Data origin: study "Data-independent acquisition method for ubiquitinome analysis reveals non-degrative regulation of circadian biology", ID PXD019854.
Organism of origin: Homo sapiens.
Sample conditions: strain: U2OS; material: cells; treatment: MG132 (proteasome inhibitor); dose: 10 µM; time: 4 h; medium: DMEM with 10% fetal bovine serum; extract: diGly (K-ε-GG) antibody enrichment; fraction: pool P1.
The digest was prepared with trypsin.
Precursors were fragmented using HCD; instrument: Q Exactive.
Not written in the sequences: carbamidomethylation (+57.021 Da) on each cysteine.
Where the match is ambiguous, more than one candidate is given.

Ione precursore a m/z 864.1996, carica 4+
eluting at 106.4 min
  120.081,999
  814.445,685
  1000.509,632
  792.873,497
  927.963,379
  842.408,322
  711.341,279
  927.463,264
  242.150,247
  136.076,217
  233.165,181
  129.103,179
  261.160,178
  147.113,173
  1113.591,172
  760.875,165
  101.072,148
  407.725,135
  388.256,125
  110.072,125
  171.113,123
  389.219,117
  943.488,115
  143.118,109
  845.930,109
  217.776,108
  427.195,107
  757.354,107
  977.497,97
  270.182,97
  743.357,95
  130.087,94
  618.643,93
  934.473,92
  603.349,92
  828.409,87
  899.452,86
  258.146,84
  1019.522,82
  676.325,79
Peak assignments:
147.113: y(1) +K
388.256: y(3) +LQ
603.349: y(5) +SQ
814.445: y(7) +PN
407.725: y(7)^2+
943.488: y(8) +E
1000.509: y(9) +G
1113.591: y(10) +I
757.354: b(14)^2+
792.873: b(15)^2+ +A
842.408: b(16)^2+ +V
927.463: b(18)^2+ +LG
129.103: y(1)-H2O
130.087: y(1)-NH3
258.146: y(2)-NH3
143.118: internal GL-CO
171.113: internal GL
233.165: internal FL-CO
242.150: internal LQ
261.160: internal FL
270.182: internal VLG
389.219: internal FLQ
427.195: internal PNSQ
101.072: Q immonium
110.072: H immonium
120.081: F immonium
136.076: Y immonium
927.963: b(18)^2+ M+1
Suggested sequence: YPSFVEAAHEPDGLAVLGVFLQIGEPNSQLQK (90%)
Modified residues: none
Elemental formula: C158H241N39O48
Theoretical neutral mass: 3452.7616 Da
Mass error: +2.2 ppm
Share of listed intensity explained: 83%
Cleavages seen: 11 of 31
From protein: Carbonic anhydrase 13 (CA13, Q8N1Q1)
Residues: 129-160
Taxon: Homo sapiens
Observed mass: 3452.769 Da